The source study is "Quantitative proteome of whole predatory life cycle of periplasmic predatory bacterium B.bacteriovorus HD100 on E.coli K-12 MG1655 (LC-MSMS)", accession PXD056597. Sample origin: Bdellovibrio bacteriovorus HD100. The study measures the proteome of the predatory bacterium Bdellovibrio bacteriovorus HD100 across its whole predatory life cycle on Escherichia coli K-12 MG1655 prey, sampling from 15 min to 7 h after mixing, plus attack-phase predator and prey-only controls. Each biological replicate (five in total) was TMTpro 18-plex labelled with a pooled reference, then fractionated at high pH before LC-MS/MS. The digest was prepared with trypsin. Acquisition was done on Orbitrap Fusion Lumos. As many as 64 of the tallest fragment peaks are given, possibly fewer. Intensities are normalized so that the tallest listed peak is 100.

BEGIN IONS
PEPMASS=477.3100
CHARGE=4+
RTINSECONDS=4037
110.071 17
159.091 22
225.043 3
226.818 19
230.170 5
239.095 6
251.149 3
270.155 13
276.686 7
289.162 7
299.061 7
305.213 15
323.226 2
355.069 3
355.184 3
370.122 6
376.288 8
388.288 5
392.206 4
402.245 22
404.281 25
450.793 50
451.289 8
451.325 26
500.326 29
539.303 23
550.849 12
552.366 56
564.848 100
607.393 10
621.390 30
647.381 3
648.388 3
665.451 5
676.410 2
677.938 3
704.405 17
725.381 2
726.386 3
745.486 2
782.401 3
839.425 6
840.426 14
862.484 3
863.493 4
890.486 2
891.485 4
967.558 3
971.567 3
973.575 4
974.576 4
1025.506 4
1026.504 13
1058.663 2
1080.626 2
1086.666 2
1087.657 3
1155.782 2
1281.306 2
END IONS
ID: [+304.2071]-YK[+304.2071]VELITK[+304.2071]
Posterior probability: 99%
Monoisotopic mass: 1905.2121 Da
Matched intensity: 44%
Backbone bonds with an ion: 5 of 7
Protein: PhoH-like ATPase (phoH, Q6MPT0)
Residues whose order the peaks leave open: Y1-K2, T7-K8
Peaks accounted for: y2++ at 276.69, cleaved tag at 305.21, b2++ at 450.79, b3++ at 500.33, y2 at 552.37, b4++ at 564.85, b5++ at 621.39, y3 at 665.45, b6++ at 677.94
Probably co-isolated: [+304.2071]-VWGGWHLNR (3+), giving y2 at 289.16, y3 at 402.25, y4 at 539.30, b3 at 647.38, b4 at 704.41, y5 at 725.38, y6 at 782.40, y7 at 839.43, b5 at 890.49, y8 at 1025.51